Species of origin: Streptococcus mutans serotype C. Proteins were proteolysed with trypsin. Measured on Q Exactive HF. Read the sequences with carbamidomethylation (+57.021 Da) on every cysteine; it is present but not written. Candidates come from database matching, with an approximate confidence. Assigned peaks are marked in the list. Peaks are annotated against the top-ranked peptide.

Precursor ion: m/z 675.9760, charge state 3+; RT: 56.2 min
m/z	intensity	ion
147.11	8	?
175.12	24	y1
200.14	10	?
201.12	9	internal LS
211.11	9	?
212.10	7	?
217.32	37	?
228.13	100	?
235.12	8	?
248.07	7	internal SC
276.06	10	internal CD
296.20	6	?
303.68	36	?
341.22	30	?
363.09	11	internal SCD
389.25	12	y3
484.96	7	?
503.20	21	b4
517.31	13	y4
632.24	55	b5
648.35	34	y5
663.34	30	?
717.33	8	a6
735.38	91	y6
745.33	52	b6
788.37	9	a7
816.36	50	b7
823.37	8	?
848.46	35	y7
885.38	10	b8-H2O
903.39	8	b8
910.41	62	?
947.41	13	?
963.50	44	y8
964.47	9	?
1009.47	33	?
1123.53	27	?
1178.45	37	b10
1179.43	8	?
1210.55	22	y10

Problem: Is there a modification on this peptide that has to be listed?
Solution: The answer is no.

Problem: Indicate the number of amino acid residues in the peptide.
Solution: A total of 17 residues.

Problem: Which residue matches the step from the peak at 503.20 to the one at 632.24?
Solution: Observed 129.04, residue mass 129.04, matched to glutamate (E).

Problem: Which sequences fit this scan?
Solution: RCADELASCDLSMQTIR - 0.99
Likely co-fragmented peptide: INIVSCPNFASK, 2+, precursor 675.35. Ions: 147.11 = y1; 228.13 = b2; 341.22 = b3; 663.34 = y6; 823.37 = y7; 910.41 = y8; 1009.47 = y9